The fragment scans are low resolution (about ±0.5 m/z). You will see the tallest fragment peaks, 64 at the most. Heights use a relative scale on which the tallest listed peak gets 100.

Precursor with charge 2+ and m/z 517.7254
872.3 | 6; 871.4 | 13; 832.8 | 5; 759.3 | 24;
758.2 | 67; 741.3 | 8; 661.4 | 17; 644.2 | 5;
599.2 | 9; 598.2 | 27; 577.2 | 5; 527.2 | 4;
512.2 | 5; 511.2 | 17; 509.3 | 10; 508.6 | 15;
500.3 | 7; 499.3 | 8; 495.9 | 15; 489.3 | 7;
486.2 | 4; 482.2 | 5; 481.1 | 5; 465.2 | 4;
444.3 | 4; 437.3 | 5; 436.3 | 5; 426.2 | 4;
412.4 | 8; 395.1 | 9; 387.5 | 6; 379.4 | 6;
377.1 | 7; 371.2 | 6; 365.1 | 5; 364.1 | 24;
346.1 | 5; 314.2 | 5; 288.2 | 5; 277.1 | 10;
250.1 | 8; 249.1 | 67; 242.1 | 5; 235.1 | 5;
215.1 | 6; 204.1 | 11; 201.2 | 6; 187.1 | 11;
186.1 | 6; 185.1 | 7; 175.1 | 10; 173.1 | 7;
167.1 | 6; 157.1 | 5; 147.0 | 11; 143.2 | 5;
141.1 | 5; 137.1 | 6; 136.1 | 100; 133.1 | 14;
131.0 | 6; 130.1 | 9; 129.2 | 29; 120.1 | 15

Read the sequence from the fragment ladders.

The neutral mass calculated from the precursor m/z 517.7254 and charge 2+ is 1033.436 Da.

y series from the C-terminal end, starting value H2O + H+ (19.018):
y1 147.0: +128.0 = K/Q
y2 204.1: +57.1 = G
y3 364.1: +160.0 = C(+57.02)
y4 511.2: +147.1 = F
y5 598.2: +87.0 = S
y6 758.2: +160.0 = C(+57.02)
y7 871.4: +113.2 = L/I
Subtracting the last y ion from MH+: 163.0 = Y

This spectrum was matched to YLC[Carbamidomethyl]SFC[Carbamidomethyl]GK, which has a computed mass of 1033.436 Da. Note that the steps do not separate L from I or K from Q.

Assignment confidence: confident
Peaks accounted for: 147.0 [y1+], 204.1 [y2+], 364.1 [y3+], 511.2 [y4+], 598.2 [y5+], 758.2 [y6+], 871.4 [y7+], 277.1 [b2+], 187.1 [y2-NH3+], 346.1 [y3-H2O+], 741.3 [y6-NH3+], 249.1 [a2+], 508.6 [precursor-H2O++], 120.1 [F immonium], 365.1 [y3+ 13C], 512.2 [y4+ 13C], 599.2 [y5+ 13C], 759.3 [y6+ 13C], 872.3 [y7+ 13C]